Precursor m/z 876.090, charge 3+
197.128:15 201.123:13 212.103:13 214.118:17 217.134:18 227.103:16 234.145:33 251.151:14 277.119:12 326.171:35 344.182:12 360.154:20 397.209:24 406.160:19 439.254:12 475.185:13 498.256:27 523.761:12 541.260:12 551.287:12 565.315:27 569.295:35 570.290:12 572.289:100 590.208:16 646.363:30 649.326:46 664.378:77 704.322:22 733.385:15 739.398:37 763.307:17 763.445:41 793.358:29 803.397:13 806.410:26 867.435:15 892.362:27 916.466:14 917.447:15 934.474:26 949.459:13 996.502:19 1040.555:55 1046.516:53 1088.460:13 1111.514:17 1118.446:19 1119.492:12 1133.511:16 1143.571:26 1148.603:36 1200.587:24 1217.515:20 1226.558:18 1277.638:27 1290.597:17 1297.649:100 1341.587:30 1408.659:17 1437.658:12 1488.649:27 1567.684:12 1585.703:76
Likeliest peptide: LHGGSLVVNYPFDDDEQGLATYSK as its M+1 isotope
Probability: 90%
PTMs: none
Elemental formula: C117H173N29O40
Theoretical neutral mass: 2624.2395 Da
Backbone bonds with an ion: 15 of 23
Source protein: Carboxypeptidase D (CPD, O75976)
Residues whose order the peaks leave open: L1-H2, G3-L6, E16-Q17, G18-L19, S23-K24
Peak annotations: 234.145: y2, 251.151: b2, 360.154: internal PFD, 397.209: y3, 439.254: b9++, 475.185: internal PFDD, 498.256: y4, 551.287: y5-H2O, 565.315: b6, 569.295: y5, 590.208: internal PFDDD, 646.363: b7-H2O, 664.378: b7, 739.398: y7, 763.445: b8, 793.358: y14++, 996.502: y9, 1040.555: b10, 1226.558: y11, 1341.587: y12, 1488.649: y13, 1567.684: y14-H2O, 1585.703: y14

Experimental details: Source species: Homo sapiens. Experimental condition: strain: OVISE; material: cultured cells; genotype: ARID1A mutant with tet-inducible wild-type ARID1A; treatment: vehicle (DMSO); time: 96 h; medium: RPMI 1640 with 10% fetal calf serum. Acquired with HCD fragmentation.